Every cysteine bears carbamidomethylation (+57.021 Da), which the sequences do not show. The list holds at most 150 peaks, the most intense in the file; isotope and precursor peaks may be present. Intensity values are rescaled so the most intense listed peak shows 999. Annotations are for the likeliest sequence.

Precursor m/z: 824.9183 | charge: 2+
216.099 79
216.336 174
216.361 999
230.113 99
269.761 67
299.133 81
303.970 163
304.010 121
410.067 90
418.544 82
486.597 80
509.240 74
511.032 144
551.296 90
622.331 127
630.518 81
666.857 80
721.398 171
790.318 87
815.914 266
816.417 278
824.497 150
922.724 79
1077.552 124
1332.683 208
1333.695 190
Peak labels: 551.296 is y4, 622.331 is y5 +A, 721.398 is y6 +V, 1077.552 is y9 +EQV, 1332.683 is y12 +PSA, 666.857 is y12 2+, 216.099 is b2 +QS, 299.133 is b3-H2O, 815.914 is precursor-H2O 2+, 816.417 is precursor-H2O 2+ iso1, 1333.695 is y12 iso1
Suggested sequence: QSTPSAEQVVATFQR
ID confidence: 0.90
Modified residues: none; Molecular formula: C70H113N21O25; Theoretical neutral mass: 1647.8216 Da; Backbone bonds with an ion: 6 of 14; Protein match: Prefoldin subunit 2 (pfdn2, Q1JPY6)

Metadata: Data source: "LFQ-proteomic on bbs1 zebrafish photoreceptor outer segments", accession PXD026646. The analysed material came from Danio rerio. The protease used was trypsin. The fragmentation method was HCD, and the measurements were made on Q Exactive HF.